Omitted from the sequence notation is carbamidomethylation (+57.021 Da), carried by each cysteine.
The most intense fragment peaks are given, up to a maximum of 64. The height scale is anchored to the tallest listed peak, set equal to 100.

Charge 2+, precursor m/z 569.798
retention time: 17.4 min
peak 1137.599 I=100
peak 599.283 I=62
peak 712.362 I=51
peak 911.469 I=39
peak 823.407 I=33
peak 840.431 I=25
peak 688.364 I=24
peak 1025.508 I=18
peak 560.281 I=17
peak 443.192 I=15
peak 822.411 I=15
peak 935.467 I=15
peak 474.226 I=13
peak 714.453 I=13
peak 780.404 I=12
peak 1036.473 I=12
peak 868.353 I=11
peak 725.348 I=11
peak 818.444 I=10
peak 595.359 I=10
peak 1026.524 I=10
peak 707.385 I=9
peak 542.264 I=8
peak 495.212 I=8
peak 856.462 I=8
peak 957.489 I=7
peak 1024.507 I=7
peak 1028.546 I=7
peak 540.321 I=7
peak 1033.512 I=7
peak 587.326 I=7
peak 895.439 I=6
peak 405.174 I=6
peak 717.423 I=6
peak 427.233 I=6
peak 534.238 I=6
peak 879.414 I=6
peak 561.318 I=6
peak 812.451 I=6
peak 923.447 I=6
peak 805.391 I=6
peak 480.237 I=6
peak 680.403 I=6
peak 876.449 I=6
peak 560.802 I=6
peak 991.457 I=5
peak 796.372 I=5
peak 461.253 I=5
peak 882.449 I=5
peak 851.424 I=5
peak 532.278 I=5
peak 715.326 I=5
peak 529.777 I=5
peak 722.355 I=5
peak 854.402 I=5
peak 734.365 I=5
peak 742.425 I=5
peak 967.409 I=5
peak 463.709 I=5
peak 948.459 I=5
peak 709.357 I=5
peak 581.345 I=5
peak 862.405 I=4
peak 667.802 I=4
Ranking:
1) LNAQIGVDTHA (0.99)
Monoisotopic mass: 1137.5778 Da; Precursor neutral mass: 1137.581 Da; Residues whose order the peaks leave open: D8-A11
Ion assignments: 443.19 y4+, 542.26 y5+, 599.28 y6+, 712.36 y7+, 840.43 y8+, 911.47 y9+, 1025.51 y10+, 427.23 b4+, 540.32 b5+, 822.41 y8-H2O+, 823.41 y8-NH3+, 895.44 b9-NH3+, 560.80 parent-H2O++

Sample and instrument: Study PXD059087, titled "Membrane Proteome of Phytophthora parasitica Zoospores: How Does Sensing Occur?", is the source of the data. In terms of species, the sample is from Phytophthora nicotianae. The sample: material: zoospore flagella membrane fraction; time: zoospore stage; medium: V8 liquid medium, then 2% water agar for 7 days, zoospores released in water; extract: membrane-enriched (Mem-PER), SDS-PAGE gel band in-gel tryptic digest. Protease for the digest: trypsin. Acquisition was done on timsTOF Pro.